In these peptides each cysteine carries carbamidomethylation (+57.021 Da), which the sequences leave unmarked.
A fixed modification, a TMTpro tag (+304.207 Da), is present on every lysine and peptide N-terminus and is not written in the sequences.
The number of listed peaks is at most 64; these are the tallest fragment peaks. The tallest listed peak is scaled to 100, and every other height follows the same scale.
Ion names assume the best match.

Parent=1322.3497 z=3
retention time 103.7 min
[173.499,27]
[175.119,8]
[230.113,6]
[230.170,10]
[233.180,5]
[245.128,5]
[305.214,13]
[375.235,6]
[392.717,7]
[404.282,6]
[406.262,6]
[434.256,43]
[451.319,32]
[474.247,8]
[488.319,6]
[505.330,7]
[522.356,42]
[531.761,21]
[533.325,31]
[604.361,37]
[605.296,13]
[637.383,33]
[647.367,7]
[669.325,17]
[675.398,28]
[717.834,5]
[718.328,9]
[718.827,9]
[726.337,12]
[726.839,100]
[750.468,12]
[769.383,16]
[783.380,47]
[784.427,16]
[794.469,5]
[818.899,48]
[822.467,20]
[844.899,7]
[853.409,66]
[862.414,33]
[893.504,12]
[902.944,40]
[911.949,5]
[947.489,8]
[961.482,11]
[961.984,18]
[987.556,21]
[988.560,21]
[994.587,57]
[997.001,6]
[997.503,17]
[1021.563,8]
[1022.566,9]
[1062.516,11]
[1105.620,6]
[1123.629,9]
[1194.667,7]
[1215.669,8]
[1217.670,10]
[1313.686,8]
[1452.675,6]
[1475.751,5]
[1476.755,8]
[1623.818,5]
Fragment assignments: [(451.319, "y1+ +K"), (522.356, "y2+ +A"), (637.383, "y3+ +D"), (750.468, "y4+ +I"), (994.587, "y6+ +PF"), (1123.629, "y7+ +E"), (1194.667, "y8+ +A"), (404.282, "b1+ +V"), (533.325, "b2+ +E"), (647.367, "b3+ +N"), (784.427, "b4+ +H"), (392.717, "b4++"), (947.489, "b5+ +Y"), (474.247, "b5++"), (1062.516, "b6+ +D"), (531.761, "b6++"), (605.296, "b7++ +F"), (669.325, "b8++ +Q"), (1452.675, "b9+ +D"), (726.839, "b9++"), (783.380, "b10++ +I"), (818.899, "b11++ +A"), (862.414, "b12++ +S"), (911.949, "b13++ +V"), (961.482, "b14++ +V"), (997.001, "b15++ +A"), (1105.620, "y7-H2O+"), (717.834, "b9-H2O++"), (718.328, "b9-NH3++"), (853.409, "b12-H2O++"), (902.944, "b13-H2O++"), (505.330, "a2+"), (230.113, "TQ internal"), (245.128, "PF internal"), (305.214, "whole tag"), (718.827, "b9-NH3++ 13C"), (961.984, "b14++ 13C")]
Leading candidate: VENHYDFQDIASVVALTQTYATAEPFIDAK, probability 99%
Modified residues: only the fixed ones | Elemental formula: C168[13C]14H276N38[15N]4O56 | Calculated mass: 3964.0391 Da | Explained intensity: 68% | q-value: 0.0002 | Species: Rattus norvegicus | Residues whose order the peaks leave open: L16-T22, P25-F26
Probable second peptide in the scan: EVAAFAQFGSDLDAATQQLLSR [z=2] - y1+ 175.119, y3+ 375.235, y4+ 488.319, b3+ 604.361, b4+ 675.398, b5+ 822.467, b6+ 893.504, y9+ 987.556, b7+ 1021.563, y11+ 1215.669

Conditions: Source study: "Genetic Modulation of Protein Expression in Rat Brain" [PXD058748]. Organism: Rattus norvegicus. Sample details: material: whole brain. Proteins were cut into peptides with trypsin. Spectra were recorded on Orbitrap Fusion using HCD fragmentation.